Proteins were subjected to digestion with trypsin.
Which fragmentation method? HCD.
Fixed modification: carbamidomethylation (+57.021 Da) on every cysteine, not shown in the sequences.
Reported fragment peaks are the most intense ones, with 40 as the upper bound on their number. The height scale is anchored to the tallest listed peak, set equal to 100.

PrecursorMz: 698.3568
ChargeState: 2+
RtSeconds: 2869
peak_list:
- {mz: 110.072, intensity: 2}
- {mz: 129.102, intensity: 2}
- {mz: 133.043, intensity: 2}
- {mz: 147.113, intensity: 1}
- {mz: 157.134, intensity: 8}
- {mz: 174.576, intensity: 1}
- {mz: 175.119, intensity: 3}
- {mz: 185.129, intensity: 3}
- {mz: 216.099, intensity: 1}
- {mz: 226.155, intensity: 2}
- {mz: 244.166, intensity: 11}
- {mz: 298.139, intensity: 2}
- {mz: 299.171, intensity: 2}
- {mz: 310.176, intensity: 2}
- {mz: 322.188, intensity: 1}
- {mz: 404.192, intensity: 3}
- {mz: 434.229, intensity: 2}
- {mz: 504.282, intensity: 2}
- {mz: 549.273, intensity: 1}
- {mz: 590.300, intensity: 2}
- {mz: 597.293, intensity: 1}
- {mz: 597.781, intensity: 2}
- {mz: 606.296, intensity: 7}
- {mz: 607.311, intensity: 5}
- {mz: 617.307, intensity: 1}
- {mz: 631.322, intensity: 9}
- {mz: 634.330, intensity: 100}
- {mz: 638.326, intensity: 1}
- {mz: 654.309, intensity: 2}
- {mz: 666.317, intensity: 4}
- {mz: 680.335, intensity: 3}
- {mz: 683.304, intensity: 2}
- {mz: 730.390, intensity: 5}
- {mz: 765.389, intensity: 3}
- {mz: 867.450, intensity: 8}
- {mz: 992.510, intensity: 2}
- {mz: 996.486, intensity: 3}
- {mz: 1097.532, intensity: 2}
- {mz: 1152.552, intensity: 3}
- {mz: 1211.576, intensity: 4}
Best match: AINTEHVGGLCPK - 0.99
Molecular formula: C59H98N18O19S | Calculated mass: 1394.6976 Da | Error: +1.0 ppm | Matched intensity: 42% | Cleavages seen: 9 of 12 | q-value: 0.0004 | Precursor neutral mass: 1394.699 Da | Residues whose order the peaks leave open: A1-I2, G8-L10
Ions assigned:
y1	147.113
y2	244.166
y3	404.192
y6	631.322
y7	730.390
y8	867.450
y8^2	434.229
y9	996.486
y10	1097.532
y10^2	549.273
y11	1211.576
y11^2	606.296
b2	185.129
b3	299.171
b6	666.317
b7	765.389
b10	992.510
b11	1152.552
y1-18	129.102
y2-18	226.155
y11-18^2	597.293
y11-17^2	597.781
a2	157.134
a6	638.326
imm(H)	110.072
imm(C(cam))	133.043